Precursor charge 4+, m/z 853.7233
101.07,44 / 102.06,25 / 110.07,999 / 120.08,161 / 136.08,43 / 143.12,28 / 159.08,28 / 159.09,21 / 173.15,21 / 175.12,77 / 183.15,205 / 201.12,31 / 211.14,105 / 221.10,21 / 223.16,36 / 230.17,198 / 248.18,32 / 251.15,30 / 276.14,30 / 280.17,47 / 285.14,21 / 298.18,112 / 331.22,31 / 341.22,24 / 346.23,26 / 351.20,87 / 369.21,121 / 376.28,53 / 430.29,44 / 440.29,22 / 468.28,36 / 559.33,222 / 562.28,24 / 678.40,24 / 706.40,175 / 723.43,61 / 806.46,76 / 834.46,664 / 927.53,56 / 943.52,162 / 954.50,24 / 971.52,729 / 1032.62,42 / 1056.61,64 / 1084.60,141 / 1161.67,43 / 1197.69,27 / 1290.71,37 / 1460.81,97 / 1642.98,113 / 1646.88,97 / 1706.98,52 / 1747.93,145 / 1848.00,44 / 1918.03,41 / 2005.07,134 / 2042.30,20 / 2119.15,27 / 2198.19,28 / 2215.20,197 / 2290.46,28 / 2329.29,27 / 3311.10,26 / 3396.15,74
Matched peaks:
m/z 175.12: y1 +R
m/z 562.28: y4 +NC[Carbamidomethyl]I
m/z 1032.62: y6 +LK[TMT6plex]
m/z 1161.67: y7 +E
m/z 1290.71: y8 +E
m/z 1460.81: y10 +GI
m/z 1646.88: y12 +GE
m/z 1747.93: y13 +T
m/z 1918.03: y15 +AV
m/z 2005.07: y16 +S
m/z 2215.20: y18 +PI
m/z 331.22: b1 +[TMT6plex]-T
m/z 430.29: b2 +V
m/z 559.33: b3 +E
m/z 706.40: b4 +F
m/z 834.46: b5 +Q
m/z 971.52: b6 +H
m/z 1084.60: b7 +I
m/z 1197.69: b8 +I
m/z 2198.19: y18-NH3
m/z 954.50: b6-NH3
m/z 678.40: a4
m/z 806.46: a5
m/z 943.52: a6
m/z 1056.61: a7
m/z 159.08: internal SA
m/z 183.15: internal IP-CO
m/z 201.12: internal IS
m/z 211.14: internal IP
m/z 223.16: internal HI-CO
m/z 251.15: internal HI
m/z 276.14: internal FQ
m/z 280.17: internal PIS-H2O
m/z 298.18: internal PIS
m/z 369.21: internal PISA
m/z 468.28: internal PISAV
m/z 101.07: imm(Q)
m/z 102.06: imm(E)
m/z 110.07: imm(H)
m/z 120.08: imm(F)
m/z 230.17: whole tag
Sequence: [TMT6plex]-TVEFQHIIPISAVTGEGIEELK[TMT6plex]NC[Carbamidomethyl]IR
Certainty: almost certain, 99%
Molecular formula: C146[13C]8H253N37[15N]2O45S
Theoretical neutral mass: 3410.8638 Da
Mass error: +0.1 ppm
Share of listed intensity explained: 86%
Bonds covered: 18 of 25
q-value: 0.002
Species: Homo sapiens
Measured neutral mass: 3410.864 Da
Order taken from the database: P9-I10, A12-V13, G15-E16, G17-I18, L21-K22, N23-I25

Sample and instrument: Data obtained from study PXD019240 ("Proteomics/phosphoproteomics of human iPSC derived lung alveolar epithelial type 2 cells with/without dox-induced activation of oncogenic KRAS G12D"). The sample was taken from Homo sapiens. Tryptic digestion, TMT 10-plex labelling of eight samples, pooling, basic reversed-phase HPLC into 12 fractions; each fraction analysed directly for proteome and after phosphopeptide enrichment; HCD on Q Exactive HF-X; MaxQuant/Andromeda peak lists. Sample details: strain: iPSC line with NKX2-1 GFP and SFTPC tdTomato reporters; material: iPSC-derived alveolar epithelial type 2 cells; genotype: doxycycline-inducible KRAS G12D in AAVS1; extract: whole proteome; tmt mix: doxycycline vs vehicle. Cleaved with trypsin. The peptides were measured on Q Exactive HF-X. These are deconvoluted peaks, so an ion of higher charge, the precursor included, can appear at its 1+ m/z.